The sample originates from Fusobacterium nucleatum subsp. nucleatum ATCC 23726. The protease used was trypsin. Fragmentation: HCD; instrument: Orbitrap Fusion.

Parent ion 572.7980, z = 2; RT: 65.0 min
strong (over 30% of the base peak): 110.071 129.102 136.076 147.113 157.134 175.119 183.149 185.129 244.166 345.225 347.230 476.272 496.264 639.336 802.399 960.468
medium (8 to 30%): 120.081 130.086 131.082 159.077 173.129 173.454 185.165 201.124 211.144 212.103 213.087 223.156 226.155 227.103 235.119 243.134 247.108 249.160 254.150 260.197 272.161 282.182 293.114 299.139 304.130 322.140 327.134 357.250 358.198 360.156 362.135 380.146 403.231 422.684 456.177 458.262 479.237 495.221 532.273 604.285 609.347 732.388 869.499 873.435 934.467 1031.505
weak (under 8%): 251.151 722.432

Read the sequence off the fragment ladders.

Given a precursor m/z of 572.7980 and a charge of 2+, the neutral mass equals 1143.581 Da.

y ions, from the C-terminus, starting at water plus a proton (19.018):
y1 147.113: +128.095 = K
y2 260.197: +113.084 = L/I
y3 347.230: +87.033 = S
y4 476.272: +129.042 = E
y5 639.336: +163.064 = Y
y6 802.399: +163.063 = Y
y7 873.435: +71.036 = A
y8 960.468: +87.033 = S
y9 1031.505: +71.037 = A
Remainder from the last y ion to MH+: 113.08 = L/I

b ions, from the N-terminus, starting at a proton (1.007):
b2 185.129: +184.122 = tentatively A + L/I, order unknown
b3 272.161: +87.032 = S

Peptide matched to the spectrum: LASAYYESLK, computed mass 1143.581 Da. Caveat: nothing in these steps tells L from I.

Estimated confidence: 0.99
Peak labels:
mz,ion
129.10,y1-H2O
130.09,y1-NH3
131.08,int AS-CO
136.08,Y immonium
147.11,y1
157.13,a2
159.08,int AS
173.13,int SL-CO
185.13,b2
201.12,int SL
244.17,a3
254.15,b3-H2O
260.20,y2
272.16,b3
293.11,int YE
299.14,int YY-CO
304.13,int SAY-H2O
322.14,int SAY
327.13,int YY
347.23,y3
362.14,int YES-H2O
380.15,int YES
456.18,int YYE
458.26,y4-H2O
476.27,y4
639.34,y5
802.40,y6
873.44,y7
960.47,y8
1031.51,y9